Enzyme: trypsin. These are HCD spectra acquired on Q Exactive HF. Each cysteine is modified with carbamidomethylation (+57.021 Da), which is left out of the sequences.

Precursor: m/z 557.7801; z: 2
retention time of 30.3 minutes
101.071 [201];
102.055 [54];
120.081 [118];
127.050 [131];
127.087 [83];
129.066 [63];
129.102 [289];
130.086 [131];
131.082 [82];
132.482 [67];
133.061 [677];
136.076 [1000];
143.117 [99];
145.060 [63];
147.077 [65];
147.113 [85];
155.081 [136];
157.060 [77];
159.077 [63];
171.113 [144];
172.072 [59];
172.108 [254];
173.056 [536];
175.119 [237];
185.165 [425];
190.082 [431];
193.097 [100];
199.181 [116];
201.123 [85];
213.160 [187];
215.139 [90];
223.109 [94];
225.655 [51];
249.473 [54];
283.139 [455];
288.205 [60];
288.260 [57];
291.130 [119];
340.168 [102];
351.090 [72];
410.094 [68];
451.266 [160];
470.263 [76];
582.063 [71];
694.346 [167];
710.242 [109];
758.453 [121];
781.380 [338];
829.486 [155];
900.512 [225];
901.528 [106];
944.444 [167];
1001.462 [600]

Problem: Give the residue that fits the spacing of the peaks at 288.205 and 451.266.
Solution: That is a gap of 163.061, so it matches tyrosine (Y) (residue mass 163.063).

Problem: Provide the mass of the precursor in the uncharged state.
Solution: (m/z − 1.00728) × 2 = 1113.546 Da.

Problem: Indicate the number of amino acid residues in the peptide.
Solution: The peptide is 9 residues long.

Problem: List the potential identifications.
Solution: IGYSQDYLR
Est. probability: 99%

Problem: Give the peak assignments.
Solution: 101.071 imm Q | 136.076 imm Y | 143.117 a2 | 171.113 b2 | 175.119 y1 | 288.205 y2 | 451.266 y3 | 694.346 y5 | 781.380 y6 | 944.444 y7 | 1001.462 y8

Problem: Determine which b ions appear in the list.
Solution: b2.

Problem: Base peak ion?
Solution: Peak m/z 136.076 -> imm Y: the immonium ion of tyrosine.

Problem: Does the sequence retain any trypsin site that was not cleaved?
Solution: No missed cleavages.

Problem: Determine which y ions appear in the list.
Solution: y1, y2, y3, y5, y6, y7 and y8.